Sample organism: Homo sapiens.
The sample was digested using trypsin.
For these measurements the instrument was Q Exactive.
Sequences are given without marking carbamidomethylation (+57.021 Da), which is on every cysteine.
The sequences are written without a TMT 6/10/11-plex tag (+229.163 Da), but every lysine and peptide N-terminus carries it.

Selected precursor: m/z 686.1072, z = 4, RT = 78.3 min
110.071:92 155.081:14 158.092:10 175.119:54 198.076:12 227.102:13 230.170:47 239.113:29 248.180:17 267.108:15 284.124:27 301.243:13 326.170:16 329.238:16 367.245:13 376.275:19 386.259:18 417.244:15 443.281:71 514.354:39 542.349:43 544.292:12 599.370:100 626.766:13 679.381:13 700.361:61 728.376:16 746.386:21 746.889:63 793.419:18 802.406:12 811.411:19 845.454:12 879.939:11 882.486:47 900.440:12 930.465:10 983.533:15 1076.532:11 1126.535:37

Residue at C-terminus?
R, that is, arginine.

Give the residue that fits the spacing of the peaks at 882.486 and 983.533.
The gap amounts to 101.047; the matching residue is threonine (T) at residue mass 101.048.

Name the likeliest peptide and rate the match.
VGGVGPADTHEPLRPEAEPGELER
Posterior probability: 0.99

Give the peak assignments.
  175.119 y1
  417.244 y3
  700.361 y6
  900.440 y8
  1126.535 y10
  746.889 y13 2+
  811.411 y14 2+
  879.939 y15 2+
  930.465 y16 2+
  329.238 b1
  386.259 b2
  443.281 b3
  542.349 b4
  599.370 b5
  882.486 b8
  983.533 b9
  158.092 y1-NH3
  802.406 y14-H2O 2+
  301.243 a1
  514.354 a4
  155.081 internal-GP
  227.102 internal-EP
  239.113 internal-TH
  267.108 internal-HE
  284.124 internal-PAD
  367.245 internal-PLR
  110.071 H immonium
  230.170 tag ion

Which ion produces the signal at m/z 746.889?
The peak at m/z 746.889 comes from y13 2+, that is, the last 13 residues (PLRPEAEPGELER), charge 2+.